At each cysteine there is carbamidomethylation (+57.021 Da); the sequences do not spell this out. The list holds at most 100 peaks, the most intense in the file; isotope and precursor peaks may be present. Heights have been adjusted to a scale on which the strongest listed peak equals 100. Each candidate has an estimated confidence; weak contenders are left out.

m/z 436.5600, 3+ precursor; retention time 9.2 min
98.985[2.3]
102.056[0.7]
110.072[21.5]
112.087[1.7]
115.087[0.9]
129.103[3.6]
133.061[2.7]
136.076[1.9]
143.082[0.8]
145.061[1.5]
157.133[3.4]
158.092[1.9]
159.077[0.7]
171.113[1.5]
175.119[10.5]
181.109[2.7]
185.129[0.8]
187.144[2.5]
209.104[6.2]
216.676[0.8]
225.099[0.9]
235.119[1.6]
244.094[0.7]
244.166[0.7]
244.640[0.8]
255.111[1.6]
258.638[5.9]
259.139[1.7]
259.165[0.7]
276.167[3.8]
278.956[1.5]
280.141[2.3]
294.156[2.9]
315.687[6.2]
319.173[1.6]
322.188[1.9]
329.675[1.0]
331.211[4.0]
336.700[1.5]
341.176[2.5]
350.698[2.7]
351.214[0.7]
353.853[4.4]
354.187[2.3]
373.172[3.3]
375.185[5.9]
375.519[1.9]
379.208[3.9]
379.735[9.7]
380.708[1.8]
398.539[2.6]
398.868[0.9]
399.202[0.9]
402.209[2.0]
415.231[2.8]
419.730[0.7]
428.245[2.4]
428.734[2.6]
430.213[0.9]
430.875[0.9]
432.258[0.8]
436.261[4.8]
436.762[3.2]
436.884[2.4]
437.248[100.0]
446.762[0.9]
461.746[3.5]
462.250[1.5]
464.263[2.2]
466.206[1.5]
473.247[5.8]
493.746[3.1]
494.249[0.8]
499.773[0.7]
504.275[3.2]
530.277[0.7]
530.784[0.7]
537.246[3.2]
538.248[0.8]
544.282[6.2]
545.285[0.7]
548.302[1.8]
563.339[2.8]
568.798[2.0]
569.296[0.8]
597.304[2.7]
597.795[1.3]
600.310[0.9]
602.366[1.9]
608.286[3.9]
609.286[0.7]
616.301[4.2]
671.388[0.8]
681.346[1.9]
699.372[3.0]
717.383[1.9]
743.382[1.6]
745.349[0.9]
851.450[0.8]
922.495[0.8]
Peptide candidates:
1. LAHAAVHAAM(+15.99)SGR | confident
Modified residues: oxidation on M10
Calculated mass: 1306.6564 Da
Mass error: +1.3 ppm
Intensity explained: 31%
Backbone bonds with an ion: 10 of 12
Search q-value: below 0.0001
Source protein: ATP-dependent 6-phosphofructokinase (pfkA, Q0RHK8)
Protein positions: 356-368
Precursor neutral mass: 1306.658 Da
Order taken from the database: S11-G12
Interpreted peaks: y1 = 175.119, y3 = 319.173, y4 = 466.206, y5 = 537.246, y6 = 608.286, y7 = 745.349, y7^2 = 373.172, y10^2 = 493.746, y11^3 = 375.185, y12^2 = 597.795, y12^3 = 398.868, b2 = 185.129, b3 = 322.188, b5 = 464.263, b7^2 = 350.698, y1-NH3 = 158.092, y4-CH4SO = 402.209, y5-CH4SO = 473.247, y6-CH4SO = 544.282, y7-CH4SO = 681.346, y7-CH4SO^2 = 341.176, y9-CH4SO = 851.450, y10-CH4SO^2 = 461.746, a2 = 157.133, int(AHA) = 280.141, int(HAAV) = 379.208, Imm-H = 110.072, Imm-R-NH3 = 112.087, y11^3 13C = 375.519, y12^3 13C = 399.202, y10-CH4SO^2 13C = 462.250, y10^2 13C = 494.249, y5 13C = 538.248, y6-CH4SO 13C = 545.285, y6 13C = 609.286

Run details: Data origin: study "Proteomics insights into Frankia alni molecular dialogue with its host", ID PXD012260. The biological source of the sample is Frankia alni ACN14a. Protease for the digest: trypsin. The measurements were made on Q Exactive.